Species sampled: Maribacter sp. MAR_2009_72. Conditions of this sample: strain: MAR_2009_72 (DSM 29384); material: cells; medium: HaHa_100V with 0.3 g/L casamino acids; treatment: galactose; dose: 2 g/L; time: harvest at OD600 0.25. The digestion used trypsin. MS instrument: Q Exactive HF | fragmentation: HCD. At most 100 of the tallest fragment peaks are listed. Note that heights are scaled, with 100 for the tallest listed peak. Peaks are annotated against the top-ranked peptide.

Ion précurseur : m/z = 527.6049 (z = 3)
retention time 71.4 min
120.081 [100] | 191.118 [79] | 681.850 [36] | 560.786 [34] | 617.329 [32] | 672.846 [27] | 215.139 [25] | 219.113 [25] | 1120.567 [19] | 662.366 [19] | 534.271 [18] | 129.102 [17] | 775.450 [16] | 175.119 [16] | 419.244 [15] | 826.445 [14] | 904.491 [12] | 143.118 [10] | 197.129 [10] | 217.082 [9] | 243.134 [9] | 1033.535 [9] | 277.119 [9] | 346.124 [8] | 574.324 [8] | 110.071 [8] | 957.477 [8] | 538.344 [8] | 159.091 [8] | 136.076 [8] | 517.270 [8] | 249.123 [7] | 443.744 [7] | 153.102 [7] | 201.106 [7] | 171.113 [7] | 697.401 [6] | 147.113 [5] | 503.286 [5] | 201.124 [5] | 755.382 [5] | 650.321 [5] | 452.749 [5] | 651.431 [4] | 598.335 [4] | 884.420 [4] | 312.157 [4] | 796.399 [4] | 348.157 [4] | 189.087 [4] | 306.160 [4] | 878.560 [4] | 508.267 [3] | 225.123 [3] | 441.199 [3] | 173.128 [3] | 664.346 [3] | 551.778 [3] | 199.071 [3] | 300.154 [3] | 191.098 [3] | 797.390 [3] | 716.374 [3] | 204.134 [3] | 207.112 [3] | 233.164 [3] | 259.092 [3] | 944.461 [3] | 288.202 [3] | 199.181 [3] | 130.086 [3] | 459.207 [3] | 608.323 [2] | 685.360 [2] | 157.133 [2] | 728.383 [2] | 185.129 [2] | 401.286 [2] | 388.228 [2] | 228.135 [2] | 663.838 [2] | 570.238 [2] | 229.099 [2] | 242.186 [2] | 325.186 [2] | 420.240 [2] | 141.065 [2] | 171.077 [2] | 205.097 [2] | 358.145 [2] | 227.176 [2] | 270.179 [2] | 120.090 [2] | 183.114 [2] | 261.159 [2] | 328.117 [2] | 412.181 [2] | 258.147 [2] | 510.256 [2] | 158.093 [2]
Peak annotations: Imm-F at 120.081, a2 at 191.118, y11 2+ at 681.850, y9 2+ at 560.786, y10 2+ at 617.329, y11-H2O 2+ at 672.846, internal-EL-CO at 215.139, b2 at 219.113, y9 at 1120.567, y5 at 662.366, y4 at 534.271, y6 at 775.450, y1 at 175.119, y3 at 419.244, y7 at 904.491, internal-SE at 217.082, internal-EL at 243.134, y8 at 1033.535, internal-FE at 277.119, internal-SEE at 346.124, y8 2+ at 517.270, internal-FE-CO at 249.123, y7-H2O 2+ at 443.744, internal-LS at 201.124, y12 2+ at 755.382, y7 2+ at 452.749, b3 at 348.157, internal-SE-CO at 189.087, y2 at 306.160, y8-H2O 2+ at 508.267, internal-EL-H2O at 225.123, internal-LS-CO at 173.128, y9-H2O 2+ at 551.778, internal-SE-H2O at 199.071, internal-EE at 259.092, internal-ELSE at 459.207, y10-H2O 2+ at 608.323, y6 2+ at 388.228, internal-LK at 242.186, internal-LS-H2O at 183.114, internal-SEE-H2O at 328.117, y1-NH3 at 158.093
Possible sequences:
- AFELSEELKDIMR: almost certain, 99%
Modifications: none
Molecular formula: C69H113N17O23S
Theoretical neutral mass: 1579.7916 Da
Mass error: +0.8 ppm
Explained intensity: 71%
Bond coverage: 12 of 12
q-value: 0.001
Precursor neutral mass: 1579.793 Da
Residues whose order the peaks leave open: none